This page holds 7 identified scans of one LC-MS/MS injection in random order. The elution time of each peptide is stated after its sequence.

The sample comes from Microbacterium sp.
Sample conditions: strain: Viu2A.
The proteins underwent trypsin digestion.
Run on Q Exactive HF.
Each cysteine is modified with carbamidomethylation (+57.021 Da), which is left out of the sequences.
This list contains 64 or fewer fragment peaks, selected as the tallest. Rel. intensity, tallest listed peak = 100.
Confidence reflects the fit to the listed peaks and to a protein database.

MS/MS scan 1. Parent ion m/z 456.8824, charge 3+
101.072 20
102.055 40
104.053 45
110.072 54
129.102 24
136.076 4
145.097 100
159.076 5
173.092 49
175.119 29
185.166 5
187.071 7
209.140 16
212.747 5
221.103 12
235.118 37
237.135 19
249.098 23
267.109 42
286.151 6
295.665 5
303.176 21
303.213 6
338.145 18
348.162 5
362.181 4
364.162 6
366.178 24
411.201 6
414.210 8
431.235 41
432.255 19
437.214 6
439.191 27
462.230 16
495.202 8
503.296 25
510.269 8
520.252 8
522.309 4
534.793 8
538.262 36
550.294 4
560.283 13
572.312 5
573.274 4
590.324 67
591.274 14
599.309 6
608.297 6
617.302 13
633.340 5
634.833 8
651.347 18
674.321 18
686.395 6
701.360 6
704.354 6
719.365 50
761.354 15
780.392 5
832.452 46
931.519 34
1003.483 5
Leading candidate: MPHELSGGEQQR (confidence 99%)
Matched peaks:
mz,ion
101.072,imm Q
102.055,imm E
104.053,imm M
110.072,imm H
175.119,y1
286.151,y2-NH3
303.176,y2
348.162,b6^2+
364.162,int. PHE
414.210,y3-NH3
431.235,y3
495.202,b4
560.283,y4
608.297,b5
617.302,y5
674.321,y6
761.354,y7
1003.483,y9
Probably co-isolated: TAEHVIESAERK (3+, m/z 457.24): b2 173.092, y2 303.213, y3 432.255, b4 439.191, y4 503.296, b5 538.262, y5 590.324, b6 651.347, y6 719.365, b7 780.392, y7 832.452, y8 931.519
Recorded at 20.1 min

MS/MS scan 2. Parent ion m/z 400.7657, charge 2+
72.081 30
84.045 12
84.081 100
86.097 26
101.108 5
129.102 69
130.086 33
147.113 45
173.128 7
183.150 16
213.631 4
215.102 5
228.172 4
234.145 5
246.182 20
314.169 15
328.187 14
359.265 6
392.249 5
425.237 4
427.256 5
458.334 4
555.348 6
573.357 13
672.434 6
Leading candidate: KVDVLVK (confidence 99%)
Matched peaks:
mz,ion
72.081,imm V
84.081,imm K-NH3
86.097,imm L/I
101.108,a1
129.102,y1-H2O
130.086,y1-NH3
147.113,y1
215.102,int. VD
228.172,b2
246.182,y2
314.169,int. VDV
328.187,int. DVL
359.265,y3
392.249,parent-NH3^2+
425.237,b4-NH3
427.256,int. VDVL
458.334,y4
555.348,b5
573.357,y5
672.434,y6
Recorded at 23.1 min

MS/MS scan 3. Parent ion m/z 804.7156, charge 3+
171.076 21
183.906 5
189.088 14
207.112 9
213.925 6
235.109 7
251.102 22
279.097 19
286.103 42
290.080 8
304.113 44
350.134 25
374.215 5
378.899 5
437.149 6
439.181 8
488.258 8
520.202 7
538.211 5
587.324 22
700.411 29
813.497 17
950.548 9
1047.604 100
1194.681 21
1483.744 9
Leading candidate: TSDYAYDICEFPHLIVNQAR (confidence 99%)
Matched peaks:
mz,ion
171.076,b2-H2O
189.088,b2
207.112,int. YA-CO
235.109,int. YA
251.102,int. DY-CO
279.097,int. DY
286.103,b3-H2O
290.080,int. CE
304.113,b3
350.134,int. DYA
374.215,y3
437.149,int. CEF
488.258,y4
520.202,b5-H2O
538.211,b5
587.324,y5
700.411,y6
813.497,y7
950.548,y8
1047.604,y9
1194.681,y10
1483.744,y12
Recorded at 98.9 min

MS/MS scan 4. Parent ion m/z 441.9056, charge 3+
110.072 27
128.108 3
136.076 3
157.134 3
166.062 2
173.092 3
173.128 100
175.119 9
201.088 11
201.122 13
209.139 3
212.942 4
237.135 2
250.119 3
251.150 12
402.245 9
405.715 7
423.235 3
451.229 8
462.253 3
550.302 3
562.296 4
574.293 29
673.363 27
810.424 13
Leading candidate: SLAELHVGDQVR (confidence 99%)
Matched peaks:
mz,ion
110.072,imm H
173.092,int. AE-CO
173.128,a2
175.119,y1
201.088,int. AE
201.122,b2
209.139,int. HV-CO
237.135,int. HV
251.150,int. LH
402.245,y3
405.715,y7^2+
451.229,int. AELH
462.253,y8^2+
562.296,y10^2+
574.293,y5
673.363,y6
810.424,y7
Recorded at 48.4 min

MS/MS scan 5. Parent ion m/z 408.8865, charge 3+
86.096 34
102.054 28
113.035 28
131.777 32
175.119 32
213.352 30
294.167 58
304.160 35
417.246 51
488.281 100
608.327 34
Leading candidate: RHVTNEAIER (confidence 99%)
Matched peaks:
mz,ion
86.096,imm L/I
102.054,imm E
175.119,y1
294.167,b2
304.160,y2
417.246,y3
488.281,y4
608.327,b5
Recorded at 14.5 min

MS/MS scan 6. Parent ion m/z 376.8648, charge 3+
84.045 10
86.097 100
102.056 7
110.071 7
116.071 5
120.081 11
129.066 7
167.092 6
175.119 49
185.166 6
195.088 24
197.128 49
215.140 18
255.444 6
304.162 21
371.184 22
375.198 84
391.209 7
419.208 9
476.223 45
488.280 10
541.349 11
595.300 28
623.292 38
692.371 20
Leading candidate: EIGHGFLAER (confidence 99%)
Matched peaks:
mz,ion
84.045,imm E-H2O
86.097,imm L/I
102.056,a1
110.071,imm H
120.081,imm F
167.092,int. GH-CO
175.119,y1
195.088,int. GH
215.140,a2
304.162,y2
371.184,parent-NH3^3+
375.198,y3
419.208,b4-H2O
476.223,b5-H2O
488.280,y4
623.292,b6-H2O
692.371,y6
Recorded at 47.1 min

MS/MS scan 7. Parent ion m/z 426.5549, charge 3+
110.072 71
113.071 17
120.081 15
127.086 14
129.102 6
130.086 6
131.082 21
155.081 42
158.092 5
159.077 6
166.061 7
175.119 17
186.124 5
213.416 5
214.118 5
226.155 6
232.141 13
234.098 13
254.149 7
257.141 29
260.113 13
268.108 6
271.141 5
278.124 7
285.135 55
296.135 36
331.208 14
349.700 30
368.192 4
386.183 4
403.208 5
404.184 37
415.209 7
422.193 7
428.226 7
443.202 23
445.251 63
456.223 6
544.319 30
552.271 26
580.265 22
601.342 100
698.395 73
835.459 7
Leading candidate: GTHFHPGVNVGR (confidence 99%)
Matched peaks:
mz,ion
110.072,imm H
120.081,imm F
127.086,int. PG-CO
131.082,a2
155.081,int. PG
158.092,y1-NH3
159.077,b2
175.119,y1
186.124,int. VN-CO
214.118,int. VN
232.141,y2
254.149,int. PGV
257.141,int. HF-CO
271.141,int. GVN
278.124,b3-H2O
285.135,int. HF
296.135,b3
331.208,y3
349.700,y7^2+
368.192,int. PGVN
386.183,int. THF
415.209,a4
422.193,int. HFH
428.226,y4-NH3
443.202,b4
445.251,y4
544.319,y5
552.271,b11^2+
580.265,b5
601.342,y6
698.395,y7
835.459,y8
Recorded at 27.6 min